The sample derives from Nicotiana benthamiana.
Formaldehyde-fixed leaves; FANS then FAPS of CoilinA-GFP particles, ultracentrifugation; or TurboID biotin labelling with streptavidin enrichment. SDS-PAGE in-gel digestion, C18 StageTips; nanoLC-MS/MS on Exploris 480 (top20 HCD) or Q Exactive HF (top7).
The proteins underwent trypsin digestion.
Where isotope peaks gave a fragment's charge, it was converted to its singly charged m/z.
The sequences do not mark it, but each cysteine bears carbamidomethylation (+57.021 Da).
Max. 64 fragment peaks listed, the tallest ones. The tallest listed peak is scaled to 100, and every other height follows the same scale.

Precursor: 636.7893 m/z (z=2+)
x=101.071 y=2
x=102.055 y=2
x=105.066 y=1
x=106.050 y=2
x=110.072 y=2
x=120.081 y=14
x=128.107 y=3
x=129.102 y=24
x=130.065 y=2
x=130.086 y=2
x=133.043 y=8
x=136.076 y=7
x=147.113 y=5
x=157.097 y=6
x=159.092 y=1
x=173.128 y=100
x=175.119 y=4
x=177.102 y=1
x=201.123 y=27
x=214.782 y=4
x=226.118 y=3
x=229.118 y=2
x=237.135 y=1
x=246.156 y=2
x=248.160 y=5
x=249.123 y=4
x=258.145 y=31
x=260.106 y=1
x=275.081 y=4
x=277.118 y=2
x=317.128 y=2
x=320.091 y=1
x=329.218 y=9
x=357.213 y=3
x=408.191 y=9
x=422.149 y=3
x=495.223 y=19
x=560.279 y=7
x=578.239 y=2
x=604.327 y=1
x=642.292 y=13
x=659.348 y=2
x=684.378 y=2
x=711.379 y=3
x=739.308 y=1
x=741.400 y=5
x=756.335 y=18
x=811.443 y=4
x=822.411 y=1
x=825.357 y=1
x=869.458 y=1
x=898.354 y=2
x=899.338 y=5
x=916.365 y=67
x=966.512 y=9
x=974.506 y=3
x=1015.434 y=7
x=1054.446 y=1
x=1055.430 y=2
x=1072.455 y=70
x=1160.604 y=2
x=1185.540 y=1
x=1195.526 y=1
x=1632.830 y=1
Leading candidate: SIGVCNFSCTK [very high, 99%]
Modified residues: only the fixed ones; Monoisotopic mass: 1271.5638 Da; Precursor error: +0.2 ppm; Share of listed intensity explained: 83%; Bond coverage: 10 of 10; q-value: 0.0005; Order not fixed by the main ion series: none
Peak identities: 120.081: imm. F; 129.102: y1-H2O; 130.086: y1-NH3; 133.043: imm. C(cam); 147.113: y1; 157.097: internal-GV; 173.128: a2; 201.123: b2; 248.160: y2; 258.145: b3; 260.106: internal-VC; 275.081: internal-CN; 317.128: internal-GVC; 329.218: a4; 357.213: b4; 408.191: y3; 422.149: internal-CNF; 495.223: y4; 642.292: y5; 739.308: y6-NH3; 756.335: y6; 898.354: y7-H2O; 899.338: y7-NH3; 916.365: y7; 1015.434: y8; 1054.446: y9-H2O; 1055.430: y9-NH3; 1072.455: y9; 1185.540: y10